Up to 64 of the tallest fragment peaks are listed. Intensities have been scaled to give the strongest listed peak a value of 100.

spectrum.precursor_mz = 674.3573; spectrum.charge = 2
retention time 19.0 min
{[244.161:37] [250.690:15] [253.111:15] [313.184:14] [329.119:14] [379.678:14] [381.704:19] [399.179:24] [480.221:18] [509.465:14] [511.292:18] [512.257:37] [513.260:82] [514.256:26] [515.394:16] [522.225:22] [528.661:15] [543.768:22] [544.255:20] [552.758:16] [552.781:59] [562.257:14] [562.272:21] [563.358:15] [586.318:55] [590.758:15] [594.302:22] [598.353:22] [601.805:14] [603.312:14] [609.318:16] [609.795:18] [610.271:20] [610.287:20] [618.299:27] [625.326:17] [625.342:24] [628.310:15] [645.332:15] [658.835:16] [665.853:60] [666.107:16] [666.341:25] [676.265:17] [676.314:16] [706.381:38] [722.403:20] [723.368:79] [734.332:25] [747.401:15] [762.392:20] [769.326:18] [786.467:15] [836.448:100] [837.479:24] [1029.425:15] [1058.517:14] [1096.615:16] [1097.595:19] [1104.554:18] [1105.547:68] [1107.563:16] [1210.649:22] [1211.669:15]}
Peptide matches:
#1 HNFIIHLNDPK 0.99
PTMs: none; Molecular formula: C62H94N18O16; Theoretical neutral mass: 1346.7095 Da; Precursor mass error: -7.0 ppm; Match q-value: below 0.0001; Measured neutral mass: 1346.700 Da; Stretches of unproven order: L7-D9, P10-K11
Labelled peaks:
244.161  y2
381.704  b6^2
399.179  b3
480.221  int(HLND)
512.257  b4
543.768  b9-H2O^2
552.781  b9^2
586.318  y5
625.342  b5
665.853  parent-NH3^2
723.368  y6
762.392  b6
836.448  y7
1096.615  y9
1104.554  b9
1210.649  y10

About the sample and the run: Digestion protease: trypsin. Which instrument? timsTOF Pro.